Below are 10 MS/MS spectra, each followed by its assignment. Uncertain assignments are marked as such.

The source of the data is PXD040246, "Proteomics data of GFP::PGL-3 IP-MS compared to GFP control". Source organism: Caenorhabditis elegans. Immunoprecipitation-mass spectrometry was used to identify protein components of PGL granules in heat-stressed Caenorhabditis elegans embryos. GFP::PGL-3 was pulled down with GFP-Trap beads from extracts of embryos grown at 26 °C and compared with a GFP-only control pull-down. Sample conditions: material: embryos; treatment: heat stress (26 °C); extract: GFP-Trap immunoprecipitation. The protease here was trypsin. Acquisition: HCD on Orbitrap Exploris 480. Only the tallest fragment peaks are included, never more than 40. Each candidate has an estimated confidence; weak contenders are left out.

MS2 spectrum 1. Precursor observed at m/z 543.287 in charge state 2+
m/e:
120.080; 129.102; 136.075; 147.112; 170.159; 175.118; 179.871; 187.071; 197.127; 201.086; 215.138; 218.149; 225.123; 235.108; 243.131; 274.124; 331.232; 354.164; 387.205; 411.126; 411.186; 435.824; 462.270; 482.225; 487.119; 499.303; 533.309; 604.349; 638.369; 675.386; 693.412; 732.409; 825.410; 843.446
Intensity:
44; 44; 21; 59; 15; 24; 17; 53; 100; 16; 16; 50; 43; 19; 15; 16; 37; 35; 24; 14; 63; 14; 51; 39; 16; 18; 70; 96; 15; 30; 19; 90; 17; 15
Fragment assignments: y1 +K (147.112), y2 +A (218.149), y3 +L (331.232), y4 +M (462.270), y5 +A (533.309), y6 +A (604.349), y7 +A (675.386), y8 +G (732.409), y9 +E[Dehydrated] (843.446), b2 +EL (243.131), b3 +E[Dehydrated] (354.164), b4 +G (411.186), b5 +A (482.225), y1-H2O (129.102), b2-H2O (225.123), a2 (215.138), int AAML (387.205)
Best match: ELE[Dehydrated]GAAAMLAK
Match confidence: 0.85
Matched intensity: 64%; From protein: Tetratricopeptide SHNi-TPR domain-containing protein (nasp-2, O17687)

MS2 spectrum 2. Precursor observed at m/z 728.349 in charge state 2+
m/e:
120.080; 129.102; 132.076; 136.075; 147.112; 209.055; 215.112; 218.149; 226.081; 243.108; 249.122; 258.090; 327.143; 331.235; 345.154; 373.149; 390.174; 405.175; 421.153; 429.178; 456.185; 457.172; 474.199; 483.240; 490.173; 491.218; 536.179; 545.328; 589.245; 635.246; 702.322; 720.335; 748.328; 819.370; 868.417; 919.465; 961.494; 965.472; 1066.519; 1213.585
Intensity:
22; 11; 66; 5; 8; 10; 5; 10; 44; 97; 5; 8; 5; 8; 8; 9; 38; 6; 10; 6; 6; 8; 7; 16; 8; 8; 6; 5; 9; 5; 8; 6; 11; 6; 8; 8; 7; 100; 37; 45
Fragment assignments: y1 +K (147.112), y2 +A (218.149), y3 +L (331.235), y5 +S[Formyl]V (545.328), y7 +C[Carbamidomethyl]Y (868.417), y8 +P (965.472), y8^2+ (483.240), y9 +T (1066.519), y10 +F (1213.585), b2 +NQ (243.108), b3 +F (390.174), b4 +T (491.218), y1-H2O (129.102), b2-NH3 (226.081), b3-NH3 (373.149), b4-NH3 (474.199), a2 (215.112), int FT (249.122), int PC[Carbamidomethyl] (258.090), int PC[Carbamidomethyl]Y (421.153), int PC[Carbamidomethyl]YS[Formyl] (536.179), int PC[Carbamidomethyl]YS[Formyl]V (635.246), int PC[Carbamidomethyl]YS[Formyl]VL (748.328), immonium F (120.080), immonium Y (136.075)
Best match: NQFTPC[Carbamidomethyl]YS[Formyl]VLAK
Match confidence: 0.85
Matched intensity: 76%; From protein: Vitellogenin-6 (vit-6, P18948)

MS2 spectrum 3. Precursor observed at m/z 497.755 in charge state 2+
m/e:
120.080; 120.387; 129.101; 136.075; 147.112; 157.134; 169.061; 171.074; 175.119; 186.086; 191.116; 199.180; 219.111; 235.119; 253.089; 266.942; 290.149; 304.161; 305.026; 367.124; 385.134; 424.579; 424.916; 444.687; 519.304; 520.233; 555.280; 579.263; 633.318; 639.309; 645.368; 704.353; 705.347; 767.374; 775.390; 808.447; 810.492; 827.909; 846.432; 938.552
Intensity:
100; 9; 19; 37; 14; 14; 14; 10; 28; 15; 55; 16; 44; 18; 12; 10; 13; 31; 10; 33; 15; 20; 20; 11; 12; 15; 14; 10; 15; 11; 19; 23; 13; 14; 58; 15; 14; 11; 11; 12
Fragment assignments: y1 +R (175.119), y2 +E (304.161), y4 +TD (520.233), y5 +L (633.318), y6 +A (704.353), y7 +A (775.390), y8 +A (846.432), b2 +FA (219.111), b3 +A (290.149), a2 (191.116), immonium F (120.080)
Best match: FAAALTDER at M+1
Match confidence: 0.99
Matched intensity: 47%; From protein: NUC153 domain-containing protein (CELE_F58B3.4, Q20969)

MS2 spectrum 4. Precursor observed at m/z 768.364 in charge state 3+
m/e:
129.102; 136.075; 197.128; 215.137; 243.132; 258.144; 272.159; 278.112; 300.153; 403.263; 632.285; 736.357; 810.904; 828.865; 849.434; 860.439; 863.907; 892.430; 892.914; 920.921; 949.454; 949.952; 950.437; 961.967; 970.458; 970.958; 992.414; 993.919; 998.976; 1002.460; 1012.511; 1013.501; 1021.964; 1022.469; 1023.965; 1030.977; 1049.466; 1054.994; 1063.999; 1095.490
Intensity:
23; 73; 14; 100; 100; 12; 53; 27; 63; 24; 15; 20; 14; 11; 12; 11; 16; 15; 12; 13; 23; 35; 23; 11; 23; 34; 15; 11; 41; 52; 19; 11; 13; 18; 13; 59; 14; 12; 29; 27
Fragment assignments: y3 +KQK (403.263), y6 +M[Oxidation]AD (736.357), y7 +I (849.434), y8 +Y (1012.511), y13^2+ (810.904), y14^2+ +Y (892.430), y15^2+ +N (949.454), y16^2+ +Y (1030.977), y17^2+ +E (1095.490), b2 +LE (243.132), y1-H2O (129.102), y2-NH3 (258.144), y16-CH4SO^2+ (998.976), y16-H2O^2+ (1021.964), y16-NH3^2+ (1022.469), a2 (215.137), int YN (278.112), immonium Y (136.075), y15^2+ 13C (949.952)
Best match: LEYNYNSH[Carbamidomethyl]NVYIM[Oxidation]ADKQK
Match confidence: 0.45
Other possibilities: LE[Carbamidomethyl]YNYNSHNVYIM[Oxidation]ADKQK (confidence 0.25)
Same sequence; the site is what is uncertain.

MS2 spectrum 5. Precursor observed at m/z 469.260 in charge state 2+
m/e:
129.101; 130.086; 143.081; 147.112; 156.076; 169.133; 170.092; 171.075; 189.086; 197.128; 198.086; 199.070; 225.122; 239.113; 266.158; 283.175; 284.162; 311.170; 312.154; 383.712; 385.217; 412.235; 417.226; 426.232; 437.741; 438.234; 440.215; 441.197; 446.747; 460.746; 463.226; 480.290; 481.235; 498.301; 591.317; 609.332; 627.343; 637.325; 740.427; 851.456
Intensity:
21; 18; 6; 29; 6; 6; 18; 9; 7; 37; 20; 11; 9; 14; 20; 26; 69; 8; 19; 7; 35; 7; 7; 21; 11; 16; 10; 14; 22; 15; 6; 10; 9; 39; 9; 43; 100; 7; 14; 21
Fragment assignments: y1 +K (147.112), y3 +TH (385.217), y4 +I (498.301), y5 +E (627.343), y6 +L (740.427), y7^2+ +T[Dehydrated] (412.235), b2 +NT[Dehydrated] (198.086), b3 +L (311.170), b4 +E (440.215), y1-H2O (129.101), y1-NH3 (130.086), y2-H2O (266.158), y4-H2O (480.290), y5-H2O (609.332), a2 (170.092), a3 (283.175), parent-NH3^2+ (460.746), int T[Dehydrated]L-CO (169.133), int T[Dehydrated]L (197.128), int TH (239.113), int EITH (481.235)
Best match: NT[Dehydrated]LEITHK
Match confidence: 0.80
Other possibilities: NTLE[Dehydrated]ITHK (confidence 0.10)
Same sequence; the site is what is uncertain.

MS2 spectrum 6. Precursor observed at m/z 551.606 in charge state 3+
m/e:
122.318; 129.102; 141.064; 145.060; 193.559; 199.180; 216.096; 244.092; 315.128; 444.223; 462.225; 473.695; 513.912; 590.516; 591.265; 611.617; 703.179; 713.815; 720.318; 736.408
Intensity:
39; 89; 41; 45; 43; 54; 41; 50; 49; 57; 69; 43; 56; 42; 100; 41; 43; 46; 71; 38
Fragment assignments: y4 (462.225), y5 +E (591.265), y6 +E (720.318), b2^2+ +KK (129.102), y4-H2O (444.223)
Best match: KKDTIEDTEEEGTR at M+2
Match confidence: 0.70

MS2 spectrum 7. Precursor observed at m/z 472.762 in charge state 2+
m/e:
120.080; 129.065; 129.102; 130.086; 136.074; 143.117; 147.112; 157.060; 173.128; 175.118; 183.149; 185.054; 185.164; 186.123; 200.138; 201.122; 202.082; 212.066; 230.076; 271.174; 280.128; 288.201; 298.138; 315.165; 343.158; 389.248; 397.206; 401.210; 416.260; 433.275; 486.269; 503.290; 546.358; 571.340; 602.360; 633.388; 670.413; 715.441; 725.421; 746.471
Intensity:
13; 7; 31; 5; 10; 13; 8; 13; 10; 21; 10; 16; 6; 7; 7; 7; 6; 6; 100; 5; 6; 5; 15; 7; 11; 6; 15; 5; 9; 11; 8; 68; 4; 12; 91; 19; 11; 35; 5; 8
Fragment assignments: y1 +R (175.118), y2 +L (288.201), y3 +T (389.248), y4 +N (503.290), y5 +V (602.360), y6 +I (715.441), b2 +N[Deamidated]N (230.076), b3 +I (343.158), y2-NH3 (271.174), y4-NH3 (486.269), b2-H2O (212.066), a2 (202.082), a3 (315.165)
Best match: N[Deamidated]NIVNTLR
Match confidence: 0.65
Other possibilities: NN[Deamidated]IVNTLR (confidence 0.35)
Same sequence; the site is what is uncertain.
From protein: Alpha-1,4 glucan phosphorylase (pygl-1, Q9N5U1)

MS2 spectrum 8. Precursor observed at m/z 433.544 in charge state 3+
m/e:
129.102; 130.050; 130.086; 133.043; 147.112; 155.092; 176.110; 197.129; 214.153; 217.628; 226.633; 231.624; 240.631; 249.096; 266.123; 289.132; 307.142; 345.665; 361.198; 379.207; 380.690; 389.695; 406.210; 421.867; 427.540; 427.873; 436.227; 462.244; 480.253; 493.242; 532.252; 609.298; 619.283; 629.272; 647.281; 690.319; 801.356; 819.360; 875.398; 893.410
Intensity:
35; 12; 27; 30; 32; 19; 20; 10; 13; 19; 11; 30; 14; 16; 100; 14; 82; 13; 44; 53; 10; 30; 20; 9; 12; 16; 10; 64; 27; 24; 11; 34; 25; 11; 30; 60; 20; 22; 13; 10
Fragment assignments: y1 +K (147.112), y2 +C[Carbamidomethyl] (307.142), y3 +V (406.210), y4 +S (493.242), y6 +S[Dehydrated]G (619.283), y7 +A (690.319), y7^2+ (345.665), y8 +E (819.360), b2 +HQ (266.123), b3 +L (379.207), b4 +T (480.253), b4^2+ (240.631), b5 +E (609.298), b9 (893.410), y1-H2O (129.102), y1-NH3 (130.086), y2-H2O (289.132), y5-H2O (532.252), y8-H2O (801.356), b2-NH3 (249.096), b3-H2O (361.198), b4-H2O (462.244), b4-H2O^2+ (231.624), b9-H2O (875.398), parent-H2O^3+ (427.540), immonium C(cam) (133.043), parent-H2O^3+ 13C (427.873)
Best match: HQLTEAS[Dehydrated]GSVC[Carbamidomethyl]K
Match confidence: 0.75
Other possibilities: HQLTEASGS[Dehydrated]VC[Carbamidomethyl]K (confidence 0.10)
Same sequence; the site is what is uncertain.
From protein: Vitellogenin-2 (vit-2, P05690)

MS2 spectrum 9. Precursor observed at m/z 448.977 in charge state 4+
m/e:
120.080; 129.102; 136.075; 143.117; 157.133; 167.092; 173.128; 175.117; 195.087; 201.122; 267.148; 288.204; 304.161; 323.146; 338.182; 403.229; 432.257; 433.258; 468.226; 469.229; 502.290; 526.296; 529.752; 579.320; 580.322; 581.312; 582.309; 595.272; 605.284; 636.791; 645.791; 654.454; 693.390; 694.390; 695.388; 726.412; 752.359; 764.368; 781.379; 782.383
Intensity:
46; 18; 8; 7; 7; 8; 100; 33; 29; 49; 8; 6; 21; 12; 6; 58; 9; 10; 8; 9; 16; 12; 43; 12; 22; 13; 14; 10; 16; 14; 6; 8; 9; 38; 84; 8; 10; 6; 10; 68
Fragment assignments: y1 +R (175.117), y2 +E (304.161), y3 +V (403.229), y4 +V (502.290), b2 +GH (195.087), b3 +Q (323.146), b10^2+ (529.752), b11^2+ +M (595.272), b12^2+ +T (645.791), b12-H2O^2+ (636.791), a2 (167.092)
Best match: GHQVDVLHGDMTVVER at M+1
Match confidence: 0.99
Matched intensity: 29%; From protein: RNA helicase (ddx-19, Q22308)

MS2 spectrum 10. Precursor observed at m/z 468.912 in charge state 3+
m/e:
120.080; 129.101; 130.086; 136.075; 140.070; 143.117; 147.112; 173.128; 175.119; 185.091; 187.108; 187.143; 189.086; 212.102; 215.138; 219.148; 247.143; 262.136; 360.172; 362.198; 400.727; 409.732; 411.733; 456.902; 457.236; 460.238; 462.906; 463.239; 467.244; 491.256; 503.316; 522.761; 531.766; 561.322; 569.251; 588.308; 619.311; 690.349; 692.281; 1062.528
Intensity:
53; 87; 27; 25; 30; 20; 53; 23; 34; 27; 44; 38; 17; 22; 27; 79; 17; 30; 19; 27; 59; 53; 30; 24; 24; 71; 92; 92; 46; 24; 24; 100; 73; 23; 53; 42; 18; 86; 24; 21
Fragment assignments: y1 +K (147.112), y2 +D (262.136), y4 +LK (503.316), y6^2+ +EK[Carboxymethyl] (409.732), y7^2+ +D (467.244), y8 +E (1062.528), y8^2+ (531.766), y9^2+ +I (588.308), y1-H2O (129.101), y1-NH3 (130.086), y3-NH3^2+ (187.108), y6-H2O^2+ (400.727), y8-H2O^2+ (522.761), b2-H2O (212.102), b5-H2O (569.251), parent-H2O^3+ (462.906), int TI-CO (187.143), int TI (215.138), parent-H2O^3+ 13C (463.239)
Best match: QTIEDEK[Carboxymethyl]LKDK
Match confidence: 0.40
Other possibilities: QTIEDEKLK[Carboxymethyl]DK (confidence 0.35)
Same sequence; the site is what is uncertain.